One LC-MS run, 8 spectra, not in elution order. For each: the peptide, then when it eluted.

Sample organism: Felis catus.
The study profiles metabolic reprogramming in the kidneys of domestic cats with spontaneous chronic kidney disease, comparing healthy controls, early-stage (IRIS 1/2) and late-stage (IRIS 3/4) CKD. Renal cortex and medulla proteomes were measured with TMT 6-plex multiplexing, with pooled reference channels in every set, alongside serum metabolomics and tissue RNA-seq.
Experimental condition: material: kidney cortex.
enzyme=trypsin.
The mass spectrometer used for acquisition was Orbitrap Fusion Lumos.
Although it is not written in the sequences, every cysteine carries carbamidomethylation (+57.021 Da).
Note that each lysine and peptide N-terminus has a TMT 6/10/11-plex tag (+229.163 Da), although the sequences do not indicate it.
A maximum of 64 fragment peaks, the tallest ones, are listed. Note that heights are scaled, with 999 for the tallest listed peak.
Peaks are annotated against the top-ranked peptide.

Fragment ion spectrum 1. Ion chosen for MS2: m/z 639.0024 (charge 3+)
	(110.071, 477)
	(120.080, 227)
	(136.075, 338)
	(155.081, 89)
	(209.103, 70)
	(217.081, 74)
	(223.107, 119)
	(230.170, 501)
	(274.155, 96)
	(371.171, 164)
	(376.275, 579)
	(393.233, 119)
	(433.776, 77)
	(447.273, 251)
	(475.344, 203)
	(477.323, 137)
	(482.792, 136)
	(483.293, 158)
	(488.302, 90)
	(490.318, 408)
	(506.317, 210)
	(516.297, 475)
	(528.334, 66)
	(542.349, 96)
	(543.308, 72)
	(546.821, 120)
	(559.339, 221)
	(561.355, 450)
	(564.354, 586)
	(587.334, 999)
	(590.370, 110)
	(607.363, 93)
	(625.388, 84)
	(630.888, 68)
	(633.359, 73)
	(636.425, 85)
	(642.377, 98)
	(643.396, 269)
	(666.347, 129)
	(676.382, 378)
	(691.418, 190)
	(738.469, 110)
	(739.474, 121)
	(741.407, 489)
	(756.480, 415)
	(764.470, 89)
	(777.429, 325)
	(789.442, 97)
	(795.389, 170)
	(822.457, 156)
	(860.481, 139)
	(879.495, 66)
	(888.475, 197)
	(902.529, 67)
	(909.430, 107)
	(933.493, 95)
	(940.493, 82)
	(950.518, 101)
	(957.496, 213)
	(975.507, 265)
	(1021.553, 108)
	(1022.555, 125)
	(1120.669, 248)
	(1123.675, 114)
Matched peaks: 376.275 = y(1)+ | 490.318 = y(2)+ | 561.355 = y(3)+ | 676.382 = y(4)+ | 777.429 = y(5)+ | 940.493 = y(6)+ | 516.297 = b(3)+ | 587.334 = b(4)+ | 741.407 = b(6)+ | 888.475 = b(7)+ | 975.507 = b(8)+ | 957.496 = b(8)-H2O+ | 488.302 = a(3)+ | 559.339 = a(4)+ | 860.481 = a(7)+ | 155.081 = internal-PG | 217.081 = internal-TD | 120.080 = immonium F | 136.075 = immonium Y | 230.170 = cleaved tag
Match: TGQAPGFSYTDANK, probability 0.99
Further peaks fit a co-eluting peptide: GQQVFLK, 2+, precursor 639.40. Ions: 543.308 = b(3)+ | 636.425 = y(3)+ | 642.377 = b(4)+ | 789.442 = b(5)+ | 902.529 = b(6)+
RT (min): 59.5

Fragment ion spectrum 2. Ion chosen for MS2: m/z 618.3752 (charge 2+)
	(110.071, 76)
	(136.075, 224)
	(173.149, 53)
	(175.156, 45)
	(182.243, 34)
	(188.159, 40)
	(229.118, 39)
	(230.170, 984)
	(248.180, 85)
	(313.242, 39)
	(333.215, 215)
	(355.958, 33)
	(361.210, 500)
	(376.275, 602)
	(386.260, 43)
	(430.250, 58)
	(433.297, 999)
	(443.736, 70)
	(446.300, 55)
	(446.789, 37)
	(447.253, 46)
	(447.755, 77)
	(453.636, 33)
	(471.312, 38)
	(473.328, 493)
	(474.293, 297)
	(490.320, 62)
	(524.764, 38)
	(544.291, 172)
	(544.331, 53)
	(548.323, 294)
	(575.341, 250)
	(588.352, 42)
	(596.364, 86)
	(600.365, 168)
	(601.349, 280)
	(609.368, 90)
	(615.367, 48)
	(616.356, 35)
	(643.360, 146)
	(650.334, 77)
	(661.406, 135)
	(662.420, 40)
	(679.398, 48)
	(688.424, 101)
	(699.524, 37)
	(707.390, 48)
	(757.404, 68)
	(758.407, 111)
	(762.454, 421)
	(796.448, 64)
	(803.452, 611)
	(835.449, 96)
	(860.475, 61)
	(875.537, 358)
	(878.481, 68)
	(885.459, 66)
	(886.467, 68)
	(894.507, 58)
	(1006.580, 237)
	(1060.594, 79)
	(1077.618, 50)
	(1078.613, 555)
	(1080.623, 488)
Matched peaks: 376.275 = y(1)+ | 433.297 = y(2)+ | 548.323 = y(3)+ | 661.406 = y(4)+ | 762.454 = y(5)+ | 875.537 = y(6)+ | 361.210 = b(1)+ | 474.293 = b(2)+ | 575.341 = b(3)+ | 688.424 = b(4)+ | 803.452 = b(5)+ | 860.475 = b(6)+ | 333.215 = a(1)+ | 446.300 = a(2)+ | 609.368 = precursor-H2O++ | 229.118 = internal-ID | 230.170 = cleaved tag
Match: MITIDGK, probability 0.99
RT (min): 85.5

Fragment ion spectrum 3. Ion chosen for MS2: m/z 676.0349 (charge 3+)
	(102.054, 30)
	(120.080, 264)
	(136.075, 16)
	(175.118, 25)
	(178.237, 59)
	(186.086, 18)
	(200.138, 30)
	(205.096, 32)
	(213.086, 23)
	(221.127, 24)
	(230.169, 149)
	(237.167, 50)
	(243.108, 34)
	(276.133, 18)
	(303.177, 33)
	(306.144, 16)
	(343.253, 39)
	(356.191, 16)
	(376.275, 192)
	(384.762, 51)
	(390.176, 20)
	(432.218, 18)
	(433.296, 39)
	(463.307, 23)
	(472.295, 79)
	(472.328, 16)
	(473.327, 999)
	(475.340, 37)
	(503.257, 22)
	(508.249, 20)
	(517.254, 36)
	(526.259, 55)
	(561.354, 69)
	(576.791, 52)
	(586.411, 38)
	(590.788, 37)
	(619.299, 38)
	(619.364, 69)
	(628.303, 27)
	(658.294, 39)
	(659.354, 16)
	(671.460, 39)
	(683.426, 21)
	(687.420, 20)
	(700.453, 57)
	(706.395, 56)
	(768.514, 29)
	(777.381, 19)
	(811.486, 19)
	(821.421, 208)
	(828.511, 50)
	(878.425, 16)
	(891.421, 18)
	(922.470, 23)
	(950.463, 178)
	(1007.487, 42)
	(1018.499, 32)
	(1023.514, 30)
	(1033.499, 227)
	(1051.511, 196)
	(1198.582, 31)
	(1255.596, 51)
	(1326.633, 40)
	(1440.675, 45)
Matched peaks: 376.275 = y(1)+ | 473.327 = y(2)+ | 237.167 = y(2)++ | 586.411 = y(3)+ | 700.453 = y(4)+ | 828.511 = y(6)+ | 343.253 = b(1)+ | 472.295 = b(2)+ | 619.364 = b(3)+ | 706.395 = b(4)+ | 821.421 = b(5)+ | 950.463 = b(6)+ | 1051.511 = b(7)+ | 1198.582 = b(8)+ | 1255.596 = b(9)+ | 1326.633 = b(10)+ | 1440.675 = b(11)+ | 683.426 = y(4)-NH3+ | 811.486 = y(6)-NH3+ | 1033.499 = b(7)-H2O+ | 922.470 = a(6)+ | 1023.514 = a(7)+ | 186.086 = internal-AN | 205.096 = internal-FG | 243.108 = internal-GAN | 276.133 = internal-FGA | 306.144 = internal-TFG | 356.191 = internal-GANI | 390.176 = internal-FGAN | 102.054 = immonium E | 120.080 = immonium F | 230.169 = cleaved tag
Match: LEFSDETFGANIPK, probability 0.99
RT (min): 136.5

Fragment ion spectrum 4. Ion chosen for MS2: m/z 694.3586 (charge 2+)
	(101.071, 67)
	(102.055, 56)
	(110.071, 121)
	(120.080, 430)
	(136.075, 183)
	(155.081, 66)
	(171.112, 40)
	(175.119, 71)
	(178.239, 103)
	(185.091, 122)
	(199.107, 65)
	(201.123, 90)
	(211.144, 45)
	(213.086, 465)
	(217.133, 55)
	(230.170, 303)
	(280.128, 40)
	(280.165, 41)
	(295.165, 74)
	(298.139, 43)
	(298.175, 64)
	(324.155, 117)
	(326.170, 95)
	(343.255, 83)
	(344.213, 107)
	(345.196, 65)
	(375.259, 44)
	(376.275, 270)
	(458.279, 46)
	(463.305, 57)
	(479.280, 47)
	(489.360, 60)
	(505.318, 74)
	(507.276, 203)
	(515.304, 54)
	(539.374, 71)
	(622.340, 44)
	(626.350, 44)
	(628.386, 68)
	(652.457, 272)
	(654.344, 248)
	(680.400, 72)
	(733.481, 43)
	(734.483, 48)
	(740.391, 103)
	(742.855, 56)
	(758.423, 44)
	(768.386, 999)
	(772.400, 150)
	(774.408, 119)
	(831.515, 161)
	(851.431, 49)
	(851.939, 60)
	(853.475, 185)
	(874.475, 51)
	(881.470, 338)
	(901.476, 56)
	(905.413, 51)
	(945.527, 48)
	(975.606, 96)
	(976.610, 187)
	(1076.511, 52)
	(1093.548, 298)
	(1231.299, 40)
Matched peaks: 295.165 = y(2)+ | 344.213 = b(1)+ | 507.276 = b(2)+ | 654.344 = b(3)+ | 768.386 = b(4)+ | 881.470 = b(5)+ | 1093.548 = b(7)+ | 479.280 = a(2)+ | 626.350 = a(3)+ | 740.391 = a(4)+ | 853.475 = a(5)+ | 326.170 = internal-LPD | 120.080 = immonium F | 136.075 = immonium Y | 230.170 = cleaved tag
Match: NYFNLPDIY, probability 0.99
RT (min): 155.9

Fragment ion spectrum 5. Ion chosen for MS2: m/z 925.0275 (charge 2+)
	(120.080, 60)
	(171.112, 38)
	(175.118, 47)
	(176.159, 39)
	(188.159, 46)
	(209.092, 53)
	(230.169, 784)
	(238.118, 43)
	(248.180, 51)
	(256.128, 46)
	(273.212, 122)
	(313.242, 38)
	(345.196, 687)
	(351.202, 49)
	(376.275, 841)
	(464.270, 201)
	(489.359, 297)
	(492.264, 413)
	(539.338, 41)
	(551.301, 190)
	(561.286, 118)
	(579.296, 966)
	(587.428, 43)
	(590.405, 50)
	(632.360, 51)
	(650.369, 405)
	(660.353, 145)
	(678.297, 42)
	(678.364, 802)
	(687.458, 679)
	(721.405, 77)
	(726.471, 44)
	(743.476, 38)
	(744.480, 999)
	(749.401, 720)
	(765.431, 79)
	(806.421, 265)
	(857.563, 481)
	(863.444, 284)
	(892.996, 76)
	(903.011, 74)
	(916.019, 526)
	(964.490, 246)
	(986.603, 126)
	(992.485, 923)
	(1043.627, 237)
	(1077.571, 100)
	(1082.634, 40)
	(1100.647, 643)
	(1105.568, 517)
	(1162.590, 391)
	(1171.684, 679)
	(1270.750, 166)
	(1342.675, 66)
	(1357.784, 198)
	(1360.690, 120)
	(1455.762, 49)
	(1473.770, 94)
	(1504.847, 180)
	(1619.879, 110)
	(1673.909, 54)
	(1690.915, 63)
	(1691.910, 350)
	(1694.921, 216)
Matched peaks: 376.275 = y(1)+ | 489.359 = y(2)+ | 590.405 = y(3)+ | 687.458 = y(4)+ | 744.480 = y(5)+ | 857.563 = y(6)+ | 986.603 = y(7)+ | 1043.627 = y(8)+ | 1100.647 = y(9)+ | 1171.684 = y(10)+ | 1270.750 = y(11)+ | 1357.784 = y(12)+ | 1504.847 = y(13)+ | 345.196 = b(1)+ | 492.264 = b(2)+ | 579.296 = b(3)+ | 678.364 = b(4)+ | 749.401 = b(5)+ | 806.421 = b(6)+ | 863.444 = b(7)+ | 992.485 = b(8)+ | 1105.568 = b(9)+ | 1162.590 = b(10)+ | 1360.690 = b(12)+ | 1473.770 = b(13)+ | 726.471 = y(5)-H2O+ | 1082.634 = y(9)-H2O+ | 561.286 = b(3)-H2O+ | 660.353 = b(4)-H2O+ | 1342.675 = b(12)-H2O+ | 1455.762 = b(13)-H2O+ | 464.270 = a(2)+ | 551.301 = a(3)+ | 650.369 = a(4)+ | 721.405 = a(5)+ | 964.490 = a(8)+ | 1077.571 = a(9)+ | 916.019 = precursor-H2O++ | 171.112 = internal-VA | 238.118 = internal-GPT-H2O | 256.128 = internal-GPT | 120.080 = immonium F | 230.169 = cleaved tag
Match: DFSVAGGELGPTLK, probability 0.99
RT (min): 124.4

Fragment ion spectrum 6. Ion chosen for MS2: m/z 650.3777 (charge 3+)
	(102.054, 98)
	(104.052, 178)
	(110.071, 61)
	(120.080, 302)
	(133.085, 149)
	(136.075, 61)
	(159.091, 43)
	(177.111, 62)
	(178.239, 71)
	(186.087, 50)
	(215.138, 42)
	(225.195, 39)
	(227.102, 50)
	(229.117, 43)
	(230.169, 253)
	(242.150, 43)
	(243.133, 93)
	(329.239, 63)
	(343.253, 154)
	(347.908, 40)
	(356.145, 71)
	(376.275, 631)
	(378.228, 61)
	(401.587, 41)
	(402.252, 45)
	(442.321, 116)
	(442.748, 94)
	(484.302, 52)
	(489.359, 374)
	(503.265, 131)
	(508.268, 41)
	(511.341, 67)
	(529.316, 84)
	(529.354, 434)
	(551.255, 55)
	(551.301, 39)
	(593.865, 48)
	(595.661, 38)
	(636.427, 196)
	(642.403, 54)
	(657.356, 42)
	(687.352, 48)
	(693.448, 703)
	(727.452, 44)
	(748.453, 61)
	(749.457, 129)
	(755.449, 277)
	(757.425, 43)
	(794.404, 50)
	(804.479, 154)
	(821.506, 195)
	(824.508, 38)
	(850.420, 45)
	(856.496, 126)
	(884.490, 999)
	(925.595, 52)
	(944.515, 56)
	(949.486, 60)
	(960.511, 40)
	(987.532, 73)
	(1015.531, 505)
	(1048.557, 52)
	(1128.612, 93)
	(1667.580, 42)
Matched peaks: 376.275 = y(1)+ | 489.359 = y(2)+ | 636.427 = y(3)+ | 693.448 = y(4)+ | 821.506 = y(5)+ | 329.239 = b(1)+ | 442.321 = b(2)+ | 529.354 = b(3)+ | 755.449 = b(5)+ | 884.490 = b(6)+ | 1015.531 = b(7)+ | 1128.612 = b(8)+ | 804.479 = y(5)-NH3+ | 511.341 = b(3)-H2O+ | 727.452 = a(5)+ | 856.496 = a(6)+ | 987.532 = a(7)+ | 186.087 = internal-QG | 227.102 = internal-PE | 242.150 = internal-LQ | 356.145 = internal-PEE | 102.054 = immonium E | 104.052 = immonium M | 120.080 = immonium F | 230.169 = cleaved tag
Match: VLSPEEMLQGFLK, probability 0.99
RT (min): 158.3

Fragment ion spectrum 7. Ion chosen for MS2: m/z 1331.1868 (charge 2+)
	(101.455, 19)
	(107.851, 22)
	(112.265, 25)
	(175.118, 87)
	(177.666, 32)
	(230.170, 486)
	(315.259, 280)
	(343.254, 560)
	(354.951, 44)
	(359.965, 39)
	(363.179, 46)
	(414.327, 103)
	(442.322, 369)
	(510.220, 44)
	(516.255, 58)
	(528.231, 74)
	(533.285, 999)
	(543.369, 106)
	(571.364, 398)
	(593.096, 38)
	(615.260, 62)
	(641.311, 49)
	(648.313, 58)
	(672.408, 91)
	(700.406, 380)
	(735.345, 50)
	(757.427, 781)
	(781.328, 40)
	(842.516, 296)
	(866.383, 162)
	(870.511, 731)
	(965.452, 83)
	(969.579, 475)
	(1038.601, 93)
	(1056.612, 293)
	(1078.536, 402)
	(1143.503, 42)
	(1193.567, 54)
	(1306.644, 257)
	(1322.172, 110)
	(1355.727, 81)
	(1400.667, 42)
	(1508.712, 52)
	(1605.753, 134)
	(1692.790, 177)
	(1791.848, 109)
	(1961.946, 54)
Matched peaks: 175.118 = y(1)+ | 363.179 = y(3)+ | 533.285 = y(5)+ | 648.313 = y(6)+ | 735.345 = y(7)+ | 866.383 = y(8)+ | 965.452 = y(9)+ | 1078.536 = y(10)+ | 1193.567 = y(11)+ | 1306.644 = y(12)+ | 1508.712 = y(14)+ | 1605.753 = y(15)+ | 1692.790 = y(16)+ | 1791.848 = y(17)+ | 1961.946 = y(19)+ | 343.254 = b(1)+ | 442.322 = b(2)+ | 571.364 = b(3)+ | 700.406 = b(4)+ | 757.427 = b(5)+ | 870.511 = b(6)+ | 969.579 = b(7)+ | 1056.612 = b(8)+ | 1355.727 = b(11)+ | 516.255 = y(5)-NH3+ | 1038.601 = b(8)-H2O+ | 315.259 = a(1)+ | 414.327 = a(2)+ | 543.369 = a(3)+ | 672.408 = a(4)+ | 842.516 = a(6)+ | 1322.172 = precursor-H2O++ | 528.231 = internal-PSDLD | 641.311 = internal-PSDLDL | 230.170 = cleaved tag
Match: LVEEGIVSPSDLDLVMSDGLGMR, probability 0.99
RT (min): 158.9

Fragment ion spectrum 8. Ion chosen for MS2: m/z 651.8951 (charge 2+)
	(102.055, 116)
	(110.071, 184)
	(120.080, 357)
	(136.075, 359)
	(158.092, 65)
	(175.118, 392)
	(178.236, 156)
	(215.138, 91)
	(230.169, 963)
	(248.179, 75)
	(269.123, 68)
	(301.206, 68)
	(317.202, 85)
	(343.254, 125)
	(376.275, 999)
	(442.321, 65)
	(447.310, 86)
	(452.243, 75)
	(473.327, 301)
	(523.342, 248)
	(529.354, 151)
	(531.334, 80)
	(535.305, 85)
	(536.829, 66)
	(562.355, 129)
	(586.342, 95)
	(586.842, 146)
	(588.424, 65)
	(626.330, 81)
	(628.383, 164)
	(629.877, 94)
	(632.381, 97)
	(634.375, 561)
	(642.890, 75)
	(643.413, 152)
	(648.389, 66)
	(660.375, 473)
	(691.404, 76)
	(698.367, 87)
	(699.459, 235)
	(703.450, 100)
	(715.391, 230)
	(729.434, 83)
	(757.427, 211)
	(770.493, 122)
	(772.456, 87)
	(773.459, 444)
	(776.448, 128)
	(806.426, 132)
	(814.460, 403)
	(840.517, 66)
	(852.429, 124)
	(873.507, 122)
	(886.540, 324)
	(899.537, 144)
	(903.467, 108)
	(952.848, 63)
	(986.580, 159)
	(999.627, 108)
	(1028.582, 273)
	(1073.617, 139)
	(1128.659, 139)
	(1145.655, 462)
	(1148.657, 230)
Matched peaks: 175.118 = y(1)+ | 643.413 = y(5)+ | 772.456 = y(6)+ | 873.507 = y(7)+ | 986.580 = y(8)+ | 317.202 = b(1)+ | 531.334 = b(3)+ | 660.375 = b(4)+ | 773.459 = b(5)+ | 886.540 = b(6)+ | 999.627 = b(7)+ | 1128.659 = b(8)+ | 158.092 = y(1)-NH3+ | 632.381 = a(4)+ | 642.890 = precursor-H2O++ | 102.055 = immonium E | 230.169 = cleaved tag
Match: SLTEILLER, probability 0.99
RT (min): 129.2